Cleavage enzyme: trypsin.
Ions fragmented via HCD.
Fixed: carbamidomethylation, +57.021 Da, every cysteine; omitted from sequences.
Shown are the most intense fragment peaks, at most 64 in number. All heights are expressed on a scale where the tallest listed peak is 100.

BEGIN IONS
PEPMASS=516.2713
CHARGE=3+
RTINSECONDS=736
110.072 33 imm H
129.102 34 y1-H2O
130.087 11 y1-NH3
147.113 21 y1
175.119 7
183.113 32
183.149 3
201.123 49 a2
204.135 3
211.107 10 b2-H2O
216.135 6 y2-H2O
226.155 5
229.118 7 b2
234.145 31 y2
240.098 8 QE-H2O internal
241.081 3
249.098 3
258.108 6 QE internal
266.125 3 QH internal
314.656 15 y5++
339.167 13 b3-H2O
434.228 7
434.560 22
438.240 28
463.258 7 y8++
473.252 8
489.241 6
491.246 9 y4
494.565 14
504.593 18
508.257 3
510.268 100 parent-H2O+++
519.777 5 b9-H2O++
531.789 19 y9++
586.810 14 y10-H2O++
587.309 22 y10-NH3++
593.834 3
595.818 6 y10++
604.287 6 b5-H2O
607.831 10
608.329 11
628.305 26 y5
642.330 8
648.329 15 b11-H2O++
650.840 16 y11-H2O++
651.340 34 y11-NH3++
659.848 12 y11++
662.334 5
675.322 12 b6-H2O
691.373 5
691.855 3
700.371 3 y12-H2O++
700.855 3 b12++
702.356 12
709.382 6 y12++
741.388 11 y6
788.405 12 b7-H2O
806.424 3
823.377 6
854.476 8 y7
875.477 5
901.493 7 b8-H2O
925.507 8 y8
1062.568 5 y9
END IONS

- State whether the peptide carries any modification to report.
  No.

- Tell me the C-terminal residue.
  Lysine (K)

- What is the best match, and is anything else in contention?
  EVQQHALIHQESK (confidence 99%)